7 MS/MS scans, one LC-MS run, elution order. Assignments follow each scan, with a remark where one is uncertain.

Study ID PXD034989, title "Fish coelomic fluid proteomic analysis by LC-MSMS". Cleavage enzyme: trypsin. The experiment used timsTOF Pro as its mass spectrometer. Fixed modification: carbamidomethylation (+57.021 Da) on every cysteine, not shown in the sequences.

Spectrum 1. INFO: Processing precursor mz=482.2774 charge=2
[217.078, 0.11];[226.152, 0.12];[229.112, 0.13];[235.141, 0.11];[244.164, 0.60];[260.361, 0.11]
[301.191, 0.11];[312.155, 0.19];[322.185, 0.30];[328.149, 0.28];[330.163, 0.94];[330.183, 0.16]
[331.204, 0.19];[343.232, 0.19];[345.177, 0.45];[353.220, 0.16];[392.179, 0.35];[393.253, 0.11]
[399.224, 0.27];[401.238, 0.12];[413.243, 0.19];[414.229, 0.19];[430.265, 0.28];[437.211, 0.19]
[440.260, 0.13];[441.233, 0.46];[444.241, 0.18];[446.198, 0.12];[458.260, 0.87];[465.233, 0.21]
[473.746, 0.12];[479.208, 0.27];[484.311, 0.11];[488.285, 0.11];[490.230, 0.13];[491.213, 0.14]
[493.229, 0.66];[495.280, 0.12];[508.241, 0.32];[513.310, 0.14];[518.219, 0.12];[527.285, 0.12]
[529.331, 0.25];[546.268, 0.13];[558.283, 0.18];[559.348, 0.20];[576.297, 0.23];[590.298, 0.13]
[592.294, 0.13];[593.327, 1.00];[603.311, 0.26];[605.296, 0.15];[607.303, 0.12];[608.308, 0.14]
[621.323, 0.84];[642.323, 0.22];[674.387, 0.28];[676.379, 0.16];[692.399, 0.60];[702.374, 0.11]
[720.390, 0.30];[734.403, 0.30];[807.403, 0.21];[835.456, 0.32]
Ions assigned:
244.164  y(2)
343.232  y(3)
734.403  y(6)
835.456  y(7)
345.177  b(3)
458.260  b(4)
621.323  b(5)
720.390  b(6)
488.285  y(4)-H2O
328.149  b(3)-NH3
441.233  b(4)-NH3
603.311  b(5)-H2O
702.374  b(6)-H2O
430.265  a(4)
593.327  a(5)
692.399  a(6)
312.155  int TDI-H2O
330.163  int TDI
392.179  int DIY
493.229  int TDIY
Matches: {"KTDIYVPK": "85%"}
Elemental formula: C45H74N10O13; Backbone bonds with an ion: 6 of 7; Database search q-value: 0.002; Neutral mass: 962.540 Da

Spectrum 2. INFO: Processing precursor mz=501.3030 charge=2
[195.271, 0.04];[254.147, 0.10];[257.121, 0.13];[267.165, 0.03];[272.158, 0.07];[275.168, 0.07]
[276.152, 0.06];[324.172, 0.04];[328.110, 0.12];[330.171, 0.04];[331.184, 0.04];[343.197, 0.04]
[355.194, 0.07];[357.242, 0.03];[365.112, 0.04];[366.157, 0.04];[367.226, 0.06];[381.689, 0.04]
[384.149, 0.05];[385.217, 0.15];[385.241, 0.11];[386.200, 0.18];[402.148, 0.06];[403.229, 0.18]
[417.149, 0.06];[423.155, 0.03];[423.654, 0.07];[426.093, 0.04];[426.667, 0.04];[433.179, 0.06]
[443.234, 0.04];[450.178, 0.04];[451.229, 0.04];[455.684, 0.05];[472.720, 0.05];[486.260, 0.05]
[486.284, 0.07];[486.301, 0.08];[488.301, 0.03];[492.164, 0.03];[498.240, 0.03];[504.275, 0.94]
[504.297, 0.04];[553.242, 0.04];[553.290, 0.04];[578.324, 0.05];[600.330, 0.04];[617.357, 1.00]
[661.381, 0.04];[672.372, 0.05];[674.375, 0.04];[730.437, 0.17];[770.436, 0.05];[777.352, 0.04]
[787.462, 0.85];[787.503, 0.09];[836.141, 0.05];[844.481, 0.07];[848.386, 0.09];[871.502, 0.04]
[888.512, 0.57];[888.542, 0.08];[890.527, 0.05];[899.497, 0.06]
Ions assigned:
275.168  y(3)
403.229  y(4)
504.275  y(5)
617.357  y(6)
730.437  y(7)
787.462  y(8)
888.512  y(9)
272.158  b(3)
385.241  b(4)
385.217  y(4)-H2O
386.200  y(4)-NH3
486.260  y(5)-H2O
600.330  y(6)-NH3
770.436  y(8)-NH3
254.147  b(3)-H2O
367.226  b(4)-H2O
257.121  int QGA
343.197  int ITQ
Matches: {"ITGIITQGAK": "90%", "LTGIITQGAK": "10%"}
I/L variants: identical fragment masses.
Elemental formula: C44H80N12O14; Backbone bonds with an ion: 7 of 9; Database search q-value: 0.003; Neutral mass: 1000.591 Da

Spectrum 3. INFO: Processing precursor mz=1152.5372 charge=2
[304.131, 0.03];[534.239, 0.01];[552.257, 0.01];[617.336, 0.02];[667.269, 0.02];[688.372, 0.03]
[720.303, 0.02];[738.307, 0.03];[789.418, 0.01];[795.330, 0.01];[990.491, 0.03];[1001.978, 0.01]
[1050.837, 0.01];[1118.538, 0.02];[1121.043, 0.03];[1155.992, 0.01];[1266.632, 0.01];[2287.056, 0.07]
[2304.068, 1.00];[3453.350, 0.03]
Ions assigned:
617.336  y(6)
688.372  y(7)
789.418  y(8)
990.491  y(10)
1118.538  y(11)
304.131  b(3)
667.269  b(6)
738.307  b(7)
795.330  b(8)
534.239  b(5)-H2O
720.303  b(7)-H2O
2304.068  precursor
Matches: {"M[Oxidation]GVFTDAGLMFQSNTAGGTNIR": "90%"}
Elemental formula: C97H154N28O33S2; Backbone bonds with an ion: 9 of 21; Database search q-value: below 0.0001; Neutral mass: 2303.060 Da

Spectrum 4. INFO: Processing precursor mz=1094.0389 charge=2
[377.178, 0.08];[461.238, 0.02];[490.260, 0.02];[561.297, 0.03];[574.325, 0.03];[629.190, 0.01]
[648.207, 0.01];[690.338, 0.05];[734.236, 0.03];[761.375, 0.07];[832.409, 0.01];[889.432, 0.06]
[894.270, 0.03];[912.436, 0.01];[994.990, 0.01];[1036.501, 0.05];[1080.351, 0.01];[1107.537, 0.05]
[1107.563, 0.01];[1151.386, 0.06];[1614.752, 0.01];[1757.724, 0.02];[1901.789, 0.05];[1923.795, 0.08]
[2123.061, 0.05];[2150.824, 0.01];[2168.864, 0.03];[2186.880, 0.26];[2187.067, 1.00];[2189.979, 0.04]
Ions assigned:
912.436  y(8)
461.238  b(4)
574.325  b(5)
2187.067  precursor
Matches: {"SIIM[Oxidation]LPIGGFDDGLHSQNEK": "60%"}
Neutral mass: 2186.063 Da

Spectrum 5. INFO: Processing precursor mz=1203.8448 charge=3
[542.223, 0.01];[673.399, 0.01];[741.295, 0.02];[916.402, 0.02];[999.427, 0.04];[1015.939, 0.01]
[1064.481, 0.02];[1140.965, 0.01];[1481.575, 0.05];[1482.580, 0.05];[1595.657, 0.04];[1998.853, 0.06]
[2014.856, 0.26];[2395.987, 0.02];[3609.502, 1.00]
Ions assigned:
2014.856  y(17)
1064.481  y(18)²⁺
1482.580  b(13)
1595.657  b(14)
1140.965  b(20)²⁺
999.427  y(17)-NH3²⁺
3609.502  precursor
Matches: {"SGHGQVAFMCYDEIPPSEM[Oxidation]QSYQLLCMDGSR": "50%", "SGHGQVAFMCYDEIPPSEMQSYQLLCM[Oxidation]DGSR": "5%"}
The fragments leave the site open.
Neutral mass: 3608.513 Da

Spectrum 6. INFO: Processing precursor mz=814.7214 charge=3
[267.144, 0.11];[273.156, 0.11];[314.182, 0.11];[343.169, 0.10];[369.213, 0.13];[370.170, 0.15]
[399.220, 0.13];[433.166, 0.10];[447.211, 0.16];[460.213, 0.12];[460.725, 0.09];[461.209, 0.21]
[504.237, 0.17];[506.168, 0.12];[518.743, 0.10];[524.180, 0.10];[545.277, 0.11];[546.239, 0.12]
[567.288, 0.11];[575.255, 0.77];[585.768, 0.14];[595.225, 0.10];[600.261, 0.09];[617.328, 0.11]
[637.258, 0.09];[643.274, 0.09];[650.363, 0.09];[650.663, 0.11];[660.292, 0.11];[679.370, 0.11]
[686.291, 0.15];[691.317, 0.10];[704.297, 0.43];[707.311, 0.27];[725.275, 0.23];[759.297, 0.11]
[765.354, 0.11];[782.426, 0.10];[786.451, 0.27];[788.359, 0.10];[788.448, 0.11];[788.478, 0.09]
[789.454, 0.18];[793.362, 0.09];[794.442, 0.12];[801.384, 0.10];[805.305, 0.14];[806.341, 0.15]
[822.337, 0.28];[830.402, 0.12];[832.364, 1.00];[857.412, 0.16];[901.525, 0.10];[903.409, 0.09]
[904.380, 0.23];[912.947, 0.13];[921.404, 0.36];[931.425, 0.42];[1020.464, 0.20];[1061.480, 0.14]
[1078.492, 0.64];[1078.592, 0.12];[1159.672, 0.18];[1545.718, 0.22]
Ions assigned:
575.255  y(5)
704.297  y(6)
832.364  y(7)
931.425  y(8)
1078.492  y(9)
822.337  b(7)
921.404  b(8)
1020.464  b(9)
686.291  y(6)-H2O
805.305  b(7)-NH3
857.412  b(8)-CH4SO
904.380  b(8)-NH3
524.180  int NM[Oxidation]FD
Matches: {"ANM[Oxidation]FDINVVSGSIFVQEPGMDR": "90%"}
Elemental formula: C105H164N28O35S2; Backbone bonds with an ion: 8 of 21; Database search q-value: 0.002; Neutral mass: 2441.142 Da

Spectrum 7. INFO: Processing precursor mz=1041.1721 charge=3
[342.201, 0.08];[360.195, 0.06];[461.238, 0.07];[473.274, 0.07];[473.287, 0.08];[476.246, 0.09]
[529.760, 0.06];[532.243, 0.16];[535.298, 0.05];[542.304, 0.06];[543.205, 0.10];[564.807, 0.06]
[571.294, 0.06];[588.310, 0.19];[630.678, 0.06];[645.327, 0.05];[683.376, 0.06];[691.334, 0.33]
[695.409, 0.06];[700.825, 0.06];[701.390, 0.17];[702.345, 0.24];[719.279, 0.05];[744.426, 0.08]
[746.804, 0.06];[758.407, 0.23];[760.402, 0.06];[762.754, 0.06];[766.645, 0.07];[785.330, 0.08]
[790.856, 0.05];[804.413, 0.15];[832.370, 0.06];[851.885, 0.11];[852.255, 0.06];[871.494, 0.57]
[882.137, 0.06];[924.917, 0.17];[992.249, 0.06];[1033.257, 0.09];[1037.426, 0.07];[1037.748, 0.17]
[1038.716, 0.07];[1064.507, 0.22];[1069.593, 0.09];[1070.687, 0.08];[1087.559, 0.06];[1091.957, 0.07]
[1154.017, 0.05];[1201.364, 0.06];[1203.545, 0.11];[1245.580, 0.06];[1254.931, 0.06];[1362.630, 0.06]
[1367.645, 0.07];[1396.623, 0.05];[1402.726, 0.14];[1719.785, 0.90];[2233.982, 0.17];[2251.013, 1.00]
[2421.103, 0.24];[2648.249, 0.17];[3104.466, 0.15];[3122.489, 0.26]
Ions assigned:
476.246  y(4)
691.334  y(6)
804.413  y(7)
1064.507  y(9)
1719.785  y(15)
924.917  y(16)²⁺
2251.013  y(20)
2421.103  y(22)
360.195  b(3)
473.274  b(4)
588.310  b(5)
701.390  b(6)
758.407  b(7)
871.494  b(8)
1069.593  b(10)
1402.726  b(13)
1362.630  y(12)-NH3
851.885  y(15)-NH3²⁺
2233.982  y(20)-NH3
683.376  b(6)-H2O
342.201  int ILD
532.243  int PTGFE
543.205  int PENSD
Matches: {"M[Oxidation]VILDIGLPTGFEPENSDLEMLTNSVDR": "90%"}
Elemental formula: C134H217N33O48S2; Backbone bonds with an ion: 13 of 27; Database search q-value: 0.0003; Neutral mass: 3120.494 Da